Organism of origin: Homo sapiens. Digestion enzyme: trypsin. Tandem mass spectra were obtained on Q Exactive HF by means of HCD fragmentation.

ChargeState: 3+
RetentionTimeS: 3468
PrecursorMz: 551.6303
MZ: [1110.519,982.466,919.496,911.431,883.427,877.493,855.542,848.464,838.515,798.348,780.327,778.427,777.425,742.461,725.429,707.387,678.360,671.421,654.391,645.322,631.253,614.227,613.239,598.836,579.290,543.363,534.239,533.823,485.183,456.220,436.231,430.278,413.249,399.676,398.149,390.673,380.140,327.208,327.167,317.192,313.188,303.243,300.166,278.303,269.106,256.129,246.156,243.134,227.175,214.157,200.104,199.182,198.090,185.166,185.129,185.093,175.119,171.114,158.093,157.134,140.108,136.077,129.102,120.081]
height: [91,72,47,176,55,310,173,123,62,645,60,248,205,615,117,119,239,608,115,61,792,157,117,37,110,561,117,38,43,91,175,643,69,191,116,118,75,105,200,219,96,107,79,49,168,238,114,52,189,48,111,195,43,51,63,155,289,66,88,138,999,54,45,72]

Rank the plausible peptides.
HMESEK[+56.0262]LAQILAAR - high

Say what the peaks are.
175.119 (y1), 246.156 (y2), 317.192 (y3), 430.278 (y4), 543.363 (y5), 671.421 (y6), 742.461 (y7), 855.542 (y8), 269.106 (b2), 398.149 (b3), 485.183 (b4), 614.227 (b5), 798.348 (b6), 399.676 (b6++), 911.431 (b7), 456.220 (b7++), 982.466 (b8), 1110.519 (b9), 158.093 (y1-NH3), 300.166 (y3-NH3), 413.249 (y4-NH3), 654.391 (y6-NH3), 725.429 (y7-NH3), 838.515 (y8-NH3), 380.140 (b3-H2O), 780.327 (b6-H2O), 390.673 (b6-H2O++), 157.134 (LA-CO internal), 185.129 (LA internal), 199.182 (IL-CO internal), 200.104 (AQ internal), 227.175 (IL internal), 313.188 (LAQ internal)

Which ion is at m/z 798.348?
Identity of m/z 798.348: b6 - the first 6 residues (HMESEK), charge 1+.

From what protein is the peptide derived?
Deubiquitinase OTUD6B (OTUD6B, Q8N6M0), residues 132 to 145.

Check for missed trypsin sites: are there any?
None were missed.